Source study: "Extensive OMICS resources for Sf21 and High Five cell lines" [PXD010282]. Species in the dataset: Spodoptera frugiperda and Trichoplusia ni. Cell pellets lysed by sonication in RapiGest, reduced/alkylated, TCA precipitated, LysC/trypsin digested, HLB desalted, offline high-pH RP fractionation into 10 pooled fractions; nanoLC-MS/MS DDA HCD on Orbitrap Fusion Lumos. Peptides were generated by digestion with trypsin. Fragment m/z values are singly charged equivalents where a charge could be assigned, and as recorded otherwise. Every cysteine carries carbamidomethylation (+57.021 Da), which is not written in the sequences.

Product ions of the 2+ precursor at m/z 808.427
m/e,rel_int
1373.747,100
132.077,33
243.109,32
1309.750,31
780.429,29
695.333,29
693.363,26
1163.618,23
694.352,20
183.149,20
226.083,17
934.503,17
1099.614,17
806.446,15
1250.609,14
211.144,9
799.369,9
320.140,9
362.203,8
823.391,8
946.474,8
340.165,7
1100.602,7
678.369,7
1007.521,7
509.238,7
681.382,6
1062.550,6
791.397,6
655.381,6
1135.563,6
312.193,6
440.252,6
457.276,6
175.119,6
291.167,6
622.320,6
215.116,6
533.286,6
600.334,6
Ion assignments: 1373.747: y13, 243.109: b2, 1309.750: y13-CH4SO, 693.363: y7, 1163.618: y11, 183.149: internal-PL-CO, 226.083: b2-NH3, 934.503: y9, 1099.614: y11-CH4SO, 806.446: y8, 211.144: internal-PL, 362.203: y4, 340.165: b3, 678.369: y13-H2O++, 509.238: y5, 1062.550: y10, 312.193: internal-PLT, 440.252: internal-QPLT, 291.167: y3, 622.320: y6, 215.116: a2
Candidate: NQPLTQQIALM[+15.9949]ASGK
Reliability: confident
Runners-up: nothing close
Modified residues: oxidation on M11; Matched intensity: 63%; Cleavages seen: 11 of 14; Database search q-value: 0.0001; Protein: ATP-dependent helicase brm (LOC113492515, A0A7E5VBY5); Observed mass: 1614.839 Da